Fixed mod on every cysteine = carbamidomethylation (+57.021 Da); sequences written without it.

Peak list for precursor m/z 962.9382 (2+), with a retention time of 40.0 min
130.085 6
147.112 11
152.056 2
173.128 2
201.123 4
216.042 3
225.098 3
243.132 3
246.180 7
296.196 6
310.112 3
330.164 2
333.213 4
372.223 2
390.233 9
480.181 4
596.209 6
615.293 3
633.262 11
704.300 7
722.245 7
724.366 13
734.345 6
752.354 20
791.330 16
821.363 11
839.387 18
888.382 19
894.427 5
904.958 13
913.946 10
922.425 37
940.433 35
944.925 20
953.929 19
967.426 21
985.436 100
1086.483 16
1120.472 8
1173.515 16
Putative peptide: LSLEGDHSTPPSAY(ph)GSVK, probability 99%
Elemental formula: C80H126N21O32P | Calculated monoisotopic mass: 1923.8615 Da | Precursor mass error: +0.2 ppm | Intensity explained: 84% | Precursor neutral mass: 1923.862 Da | Order not fixed by the main ion series: L1-S2, L3-D6
What each peak is:
130.085 6 y1-NH3
147.112 11 y1
152.056 2 unassigned
173.128 2 a2
201.123 4 b2
216.042 3 Y(ph) immonium
225.098 3 internal HS
243.132 3 internal LE
246.180 7 y2
296.196 6 b3-H2O
310.112 3 internal GDH
330.164 2 internal SLE
333.213 4 y3
372.223 2 y4-H2O
390.233 9 y4
480.181 4 unassigned
596.209 6 internal PPSAY(ph)
615.293 3 b6
633.262 11 y5
704.300 7 y6
722.245 7 unassigned
724.366 13 unassigned
734.345 6 b7-H2O
752.354 20 b7
791.330 16 y7
821.363 11 unassigned
839.387 18 b8
888.382 19 y8
894.427 5 unassigned
904.958 13 unassigned
913.946 10 prec-H3PO4++
922.425 37 b9-H2O
940.433 35 b9
944.925 20 unassigned
953.929 19 prec-H2O++
967.426 21 y9-H2O
985.436 100 y9
1086.483 16 y10
1120.472 8 unassigned
1173.515 16 y11

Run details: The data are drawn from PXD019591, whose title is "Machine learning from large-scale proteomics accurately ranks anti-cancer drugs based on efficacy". The biological material was derived from Homo sapiens. Experimental condition: material: cancer cell line. Proteins were proteolysed with trypsin. Instrument of acquisition: Q Exactive Plus.